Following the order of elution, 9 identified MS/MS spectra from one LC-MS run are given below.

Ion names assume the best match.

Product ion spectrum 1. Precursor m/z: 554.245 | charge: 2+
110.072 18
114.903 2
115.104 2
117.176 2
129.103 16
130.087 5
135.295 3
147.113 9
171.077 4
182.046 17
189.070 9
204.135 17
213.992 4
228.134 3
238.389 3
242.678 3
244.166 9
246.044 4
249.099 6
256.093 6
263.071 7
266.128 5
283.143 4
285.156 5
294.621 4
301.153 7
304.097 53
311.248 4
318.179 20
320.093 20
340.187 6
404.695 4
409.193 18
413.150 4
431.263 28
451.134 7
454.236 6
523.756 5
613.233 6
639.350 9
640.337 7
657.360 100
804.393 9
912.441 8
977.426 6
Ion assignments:
657.36 y6
304.10 b3
431.26 y4
320.09 GDM[Oxidation] internal
318.18 y3
204.14 y2
129.10 y1-H2O
189.07 b2
147.11 y1
804.39 y7
639.35 y6-H2O
912.44 y9-CH4SO
451.13 b4
640.34 y6-NH3
301.15 y3-NH3
263.07 DM[Oxidation] internal
340.19 PEI internal
613.23 b6-CH4SO
285.16 ING internal
130.09 y1-NH3
228.13 IN internal
Rank 1: MGDM[Oxidation]PEINGK [firm]

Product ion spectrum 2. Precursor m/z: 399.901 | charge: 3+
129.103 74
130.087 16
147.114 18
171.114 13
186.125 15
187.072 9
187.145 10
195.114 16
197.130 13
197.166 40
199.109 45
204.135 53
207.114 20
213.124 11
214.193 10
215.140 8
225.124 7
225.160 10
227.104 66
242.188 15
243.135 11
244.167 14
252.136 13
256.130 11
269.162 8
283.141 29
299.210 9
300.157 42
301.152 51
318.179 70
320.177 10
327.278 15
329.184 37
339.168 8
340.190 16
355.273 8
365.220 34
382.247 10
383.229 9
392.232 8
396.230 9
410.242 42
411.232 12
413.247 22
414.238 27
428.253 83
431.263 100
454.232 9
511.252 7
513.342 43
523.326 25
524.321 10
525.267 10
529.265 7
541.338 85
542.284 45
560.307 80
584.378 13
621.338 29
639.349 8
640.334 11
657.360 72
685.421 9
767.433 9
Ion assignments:
431.26 y4
541.34 b5
428.25 b4
560.31 y5
129.10 y1-H2O
657.36 y6
318.18 y3
227.10 PE internal
204.14 y2
301.15 y3-NH3
199.11 PE-CO internal
513.34 a5
300.16 LGE internal
410.24 b4-H2O
329.18 y6^2
414.24 y4-NH3
523.33 b5-H2O
147.11 y1
130.09 y1-NH3
340.19 ELP internal
186.13 y2-H2O
242.19 b2
171.11 LG internal
243.14 EL internal
640.33 y6-NH3
320.18 y6-H2O^2
225.16 b2-NH3
214.19 a2
187.07 GE internal
767.43 b7
454.23 PEIN internal
299.21 b3
639.35 y6-H2O
215.14 EL-CO internal
511.25 PEING internal
225.12 EL-H2O internal
Rank 1: KLGELPEINGK [firm]

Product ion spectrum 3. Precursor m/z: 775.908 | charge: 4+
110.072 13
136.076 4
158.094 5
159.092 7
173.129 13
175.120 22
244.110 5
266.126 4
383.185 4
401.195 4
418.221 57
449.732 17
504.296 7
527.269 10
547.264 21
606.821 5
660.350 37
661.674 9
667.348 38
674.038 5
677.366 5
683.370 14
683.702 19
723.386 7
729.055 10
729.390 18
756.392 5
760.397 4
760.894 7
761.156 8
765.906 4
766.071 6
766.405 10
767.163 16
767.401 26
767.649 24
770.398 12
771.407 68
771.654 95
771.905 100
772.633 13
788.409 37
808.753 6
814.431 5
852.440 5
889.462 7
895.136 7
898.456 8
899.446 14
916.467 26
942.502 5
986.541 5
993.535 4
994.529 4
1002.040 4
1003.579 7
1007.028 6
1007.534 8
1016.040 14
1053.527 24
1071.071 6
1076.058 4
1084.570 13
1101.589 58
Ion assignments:
771.91 prec-NH3^4 13C
771.65 prec-NH3^4
771.41 prec-H2O^4
1101.59 b9
418.22 y3
667.35 y15^3
660.35 y5
788.41 y6
916.47 y7
1053.53 y8
175.12 y1
547.26 y4
683.70 b16^3 13C
729.39 b17^3 13C
449.73 y7-H2O^2
899.45 y7-NH3
1016.04 b16-NH3^2
683.37 b16^3
173.13 a2
1084.57 b9-NH3
110.07 Imm-H
770.40 y6-H2O
527.27 y8^2
729.06 b17^3
898.46 y7-H2O
895.14 b21^3
159.09 Imm-W
504.30 b4
158.09 y1-NH3
814.43 b19^3
244.11 GW internal
401.20 y3-NH3
136.08 Imm-Y
266.13 HQ internal
Rank 1: SIFRVVFHDRRLQYTEHQQLEGWR [good]

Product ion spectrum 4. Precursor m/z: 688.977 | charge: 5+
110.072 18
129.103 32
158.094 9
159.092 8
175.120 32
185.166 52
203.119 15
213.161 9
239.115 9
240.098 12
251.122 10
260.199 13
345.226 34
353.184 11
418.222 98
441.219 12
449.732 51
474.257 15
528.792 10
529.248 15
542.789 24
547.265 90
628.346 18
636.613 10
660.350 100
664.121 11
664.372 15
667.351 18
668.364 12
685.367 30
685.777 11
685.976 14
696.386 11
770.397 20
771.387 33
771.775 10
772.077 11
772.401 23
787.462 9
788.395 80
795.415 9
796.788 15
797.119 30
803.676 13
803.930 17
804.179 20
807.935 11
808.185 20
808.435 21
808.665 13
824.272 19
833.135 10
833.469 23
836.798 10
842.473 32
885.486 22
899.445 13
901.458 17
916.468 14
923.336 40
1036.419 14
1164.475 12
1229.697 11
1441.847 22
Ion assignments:
660.35 y5
418.22 y3
547.27 y4
185.17 a2
449.73 y7-H2O^2
771.39 y6-NH3
842.47 b20^3
175.12 y1
797.12 b19^3 13C
1441.85 b12
770.40 y6-H2O
667.35 y15^3
110.07 Imm-H
796.79 b19^3
916.47 y7
899.45 y7-NH3
158.09 y1-NH3
213.16 b2
159.09 Imm-W
Rank 1: LVKSIFRVVFHDRRLQYTEHQQLEGWR [good]

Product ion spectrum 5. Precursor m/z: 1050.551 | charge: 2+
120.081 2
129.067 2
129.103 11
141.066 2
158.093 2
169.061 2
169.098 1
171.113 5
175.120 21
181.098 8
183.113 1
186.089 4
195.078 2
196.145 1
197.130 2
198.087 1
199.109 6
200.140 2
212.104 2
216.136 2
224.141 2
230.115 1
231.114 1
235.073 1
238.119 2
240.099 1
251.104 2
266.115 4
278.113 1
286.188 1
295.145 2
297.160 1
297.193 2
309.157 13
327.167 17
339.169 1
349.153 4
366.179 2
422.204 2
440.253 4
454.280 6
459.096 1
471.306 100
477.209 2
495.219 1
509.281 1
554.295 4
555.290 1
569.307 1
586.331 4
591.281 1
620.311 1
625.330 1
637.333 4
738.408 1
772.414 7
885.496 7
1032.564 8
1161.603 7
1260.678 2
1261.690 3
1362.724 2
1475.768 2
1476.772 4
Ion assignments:
471.31 y4
175.12 y1
327.17 PTQ internal
309.16 PTQ-H2O internal
1032.56 y8
181.10 PT-H2O internal
1161.60 y9
772.41 y6
885.50 y7
454.28 y4-NH3
199.11 PT internal
171.11 PT-CO internal
440.25 PTQL internal
586.33 y5
266.12 b3-NH3
554.30 PTQLN internal
186.09 b2
1476.77 y12 13C
1261.69 y10 13C
158.09 a2
1475.77 y12
1260.68 y10
200.14 AK internal
212.10 NP internal
169.06 b2-NH3
297.19 PAK internal
366.18 b4-H2O
120.08 Imm-F
625.33 b6
286.19 y2-NH3
495.22 b5-NH3
569.31 y5-NH3
230.12 TQ internal
169.10 PA internal
Rank 1: ANPTQLNTVEFLWDPAKR [firm]

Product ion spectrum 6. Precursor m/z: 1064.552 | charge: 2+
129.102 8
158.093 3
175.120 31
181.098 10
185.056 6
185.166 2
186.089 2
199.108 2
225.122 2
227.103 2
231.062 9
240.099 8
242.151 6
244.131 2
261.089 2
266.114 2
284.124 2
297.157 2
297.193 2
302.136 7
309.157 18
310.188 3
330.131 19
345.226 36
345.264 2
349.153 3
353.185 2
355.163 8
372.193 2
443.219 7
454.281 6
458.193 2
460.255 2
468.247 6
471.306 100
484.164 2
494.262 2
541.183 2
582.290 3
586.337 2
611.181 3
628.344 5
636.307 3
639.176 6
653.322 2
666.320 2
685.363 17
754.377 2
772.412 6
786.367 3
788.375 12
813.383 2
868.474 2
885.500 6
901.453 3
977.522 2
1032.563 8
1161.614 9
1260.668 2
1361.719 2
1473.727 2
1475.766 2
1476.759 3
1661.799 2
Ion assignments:
471.31 y4
175.12 y1
1161.61 y9
355.16 b3
1032.56 y8
240.10 b2-H2O
454.28 y4-NH3
242.15 QL internal
772.41 y6
885.50 y7
158.09 y1-NH3
586.34 y5
868.47 y7-NH3
186.09 NA internal
284.12 DPA internal
666.32 b6-NH3
1260.67 y10
297.19 PAK internal
Rank 1: [Acetyl]-TNPSQLNAVEFLWDPAKR [firm]

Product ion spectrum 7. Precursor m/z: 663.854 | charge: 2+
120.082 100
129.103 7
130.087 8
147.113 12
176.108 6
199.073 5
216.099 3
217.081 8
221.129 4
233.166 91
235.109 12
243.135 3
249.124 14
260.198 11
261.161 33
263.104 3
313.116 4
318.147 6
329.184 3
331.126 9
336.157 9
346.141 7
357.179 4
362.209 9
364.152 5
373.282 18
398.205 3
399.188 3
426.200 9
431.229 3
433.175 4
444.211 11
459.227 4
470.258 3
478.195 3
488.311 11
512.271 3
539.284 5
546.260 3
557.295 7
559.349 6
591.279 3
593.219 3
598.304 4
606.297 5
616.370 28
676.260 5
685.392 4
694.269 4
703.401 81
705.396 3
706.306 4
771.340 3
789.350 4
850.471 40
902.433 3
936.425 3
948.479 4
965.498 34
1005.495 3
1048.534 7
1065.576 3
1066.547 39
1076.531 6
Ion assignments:
120.08 Imm-F
233.17 a2
703.40 y7
850.47 y8
1066.55 y10
965.50 y9
261.16 b2
616.37 y6
373.28 y3
249.12 FT internal
147.11 y1
235.11 FS internal
488.31 y4
260.20 y2
331.13 SGAD internal
362.21 b3
217.08 TN[Deamidated] internal
130.09 y1-NH3
1048.53 y10-H2O
129.10 y1-H2O
346.14 FTN[Deamidated]-H2O internal
559.35 y5
606.30 b5-H2O
199.07 TN[Deamidated]-H2O internal
364.15 FTN[Deamidated] internal
221.13 FT-CO internal
685.39 y7-H2O
598.30 y11-H2O^2
948.48 y9-NH3
357.18 GADL internal
459.23 b4-H2O
216.10 SGA internal
263.10 N[Deamidated]F internal
Rank 1: LFTN[Deamidated]FSGADLLK [firm]

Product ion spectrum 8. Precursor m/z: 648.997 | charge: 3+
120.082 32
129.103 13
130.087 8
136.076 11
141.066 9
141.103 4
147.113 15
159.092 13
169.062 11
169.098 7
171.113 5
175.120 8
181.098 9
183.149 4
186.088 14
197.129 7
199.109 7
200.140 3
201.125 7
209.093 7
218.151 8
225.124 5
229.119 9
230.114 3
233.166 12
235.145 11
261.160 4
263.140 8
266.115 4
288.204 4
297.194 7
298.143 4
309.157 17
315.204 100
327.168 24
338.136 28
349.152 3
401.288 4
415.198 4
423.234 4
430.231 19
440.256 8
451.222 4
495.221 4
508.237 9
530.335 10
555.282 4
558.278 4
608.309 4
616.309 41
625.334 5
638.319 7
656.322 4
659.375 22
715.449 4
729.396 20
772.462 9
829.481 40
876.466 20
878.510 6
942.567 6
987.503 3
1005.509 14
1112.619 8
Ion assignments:
315.20 y3
616.31 y5
120.08 Imm-F
327.17 PTQ internal
876.47 y7
729.40 y6
430.23 y4
309.16 PTQ-H2O internal
147.11 y1
1005.51 y8
186.09 b2
159.09 Imm-W
129.10 y1-H2O
233.17 FL-CO internal
169.06 b2-NH3
229.12 LN[Deamidated] internal
181.10 PT-H2O internal
440.26 PTQL internal
218.15 y2
130.09 y1-NH3
297.19 y3-H2O
199.11 PT internal
201.13 y2-NH3
169.10 PA internal
625.33 b6
171.11 PT-CO internal
141.10 PA-CO internal
608.31 b6-NH3
261.16 FL internal
555.28 PTQLN[Deamidated] internal
415.20 LWD internal
266.12 b3-NH3
495.22 b5-NH3
200.14 y2-H2O
230.11 TQ internal
987.50 y8-H2O
Rank 1: ANPTQLN[Deamidated]TVEFLWDPAK [good] or ANPTQ[Deamidated]LNTVEFLWDPAK [speculative]
The fragments leave the site open.

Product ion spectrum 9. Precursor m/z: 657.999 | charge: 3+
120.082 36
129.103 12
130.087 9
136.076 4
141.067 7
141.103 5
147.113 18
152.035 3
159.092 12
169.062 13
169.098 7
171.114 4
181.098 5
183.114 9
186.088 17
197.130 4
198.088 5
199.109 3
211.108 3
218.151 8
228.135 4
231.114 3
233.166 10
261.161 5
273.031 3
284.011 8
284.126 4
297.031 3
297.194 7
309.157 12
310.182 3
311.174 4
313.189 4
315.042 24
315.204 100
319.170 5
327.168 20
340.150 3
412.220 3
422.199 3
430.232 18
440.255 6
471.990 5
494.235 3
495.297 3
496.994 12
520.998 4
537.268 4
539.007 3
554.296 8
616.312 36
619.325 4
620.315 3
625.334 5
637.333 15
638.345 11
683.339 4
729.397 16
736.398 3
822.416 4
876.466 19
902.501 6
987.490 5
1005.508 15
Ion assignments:
315.20 y3
616.31 y5
120.08 Imm-F
327.17 a3
876.47 y7
430.23 y4
147.11 y1
186.09 NA internal
729.40 y6
1005.51 y8
159.09 Imm-W
129.10 y1-H2O
233.17 FL-CO internal
130.09 y1-NH3
218.15 y2
297.19 y3-H2O
169.10 PA internal
141.10 PA-CO internal
987.49 y8-H2O
261.16 FL internal
171.11 AV internal
284.13 DPA internal
228.14 LN internal
683.34 b6
412.22 y4-H2O
Rank 1: [Acetyl]-TNPSQLNAVEFLWDPAK [firm]

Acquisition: Sample species: Homo sapiens. The digesting enzyme was trypsin. Fragmentation by HCD.